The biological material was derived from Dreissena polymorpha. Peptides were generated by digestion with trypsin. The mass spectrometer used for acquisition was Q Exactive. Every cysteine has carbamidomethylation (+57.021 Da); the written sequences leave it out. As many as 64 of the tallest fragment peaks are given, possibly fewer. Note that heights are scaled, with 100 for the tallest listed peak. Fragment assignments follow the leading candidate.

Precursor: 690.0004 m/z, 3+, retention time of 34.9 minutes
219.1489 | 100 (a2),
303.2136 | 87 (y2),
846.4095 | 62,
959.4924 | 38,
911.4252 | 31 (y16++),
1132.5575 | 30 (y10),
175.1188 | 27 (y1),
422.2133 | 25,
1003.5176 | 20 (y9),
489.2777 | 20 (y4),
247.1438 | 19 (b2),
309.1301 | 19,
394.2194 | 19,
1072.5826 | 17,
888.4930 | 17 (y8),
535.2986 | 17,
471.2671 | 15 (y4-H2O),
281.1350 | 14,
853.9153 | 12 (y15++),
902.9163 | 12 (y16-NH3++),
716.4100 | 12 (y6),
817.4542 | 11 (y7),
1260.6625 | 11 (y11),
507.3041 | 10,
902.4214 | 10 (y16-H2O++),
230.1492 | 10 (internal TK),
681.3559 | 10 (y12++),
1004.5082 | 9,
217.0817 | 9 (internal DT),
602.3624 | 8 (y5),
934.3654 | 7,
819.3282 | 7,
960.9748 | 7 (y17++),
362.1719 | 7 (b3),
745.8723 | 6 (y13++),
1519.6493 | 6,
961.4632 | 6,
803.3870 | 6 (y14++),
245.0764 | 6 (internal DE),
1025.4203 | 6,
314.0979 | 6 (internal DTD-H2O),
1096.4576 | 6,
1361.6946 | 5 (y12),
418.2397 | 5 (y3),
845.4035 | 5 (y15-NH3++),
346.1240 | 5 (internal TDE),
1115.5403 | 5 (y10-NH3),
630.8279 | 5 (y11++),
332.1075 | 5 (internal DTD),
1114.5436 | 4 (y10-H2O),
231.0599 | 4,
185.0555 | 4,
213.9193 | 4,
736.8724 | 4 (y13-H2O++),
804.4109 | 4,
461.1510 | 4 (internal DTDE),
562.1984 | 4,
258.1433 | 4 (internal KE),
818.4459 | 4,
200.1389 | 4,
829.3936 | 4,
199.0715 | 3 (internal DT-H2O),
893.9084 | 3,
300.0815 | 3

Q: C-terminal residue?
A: Arginine (R).

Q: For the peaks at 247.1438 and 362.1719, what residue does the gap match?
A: Gap of 115.0281 observed, consistent with residue mass 115.0269 for aspartate (D).

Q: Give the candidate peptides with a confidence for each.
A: FVDTDETKEDATNIADKR
Conf.: very strong, 99%
Runners-up: none close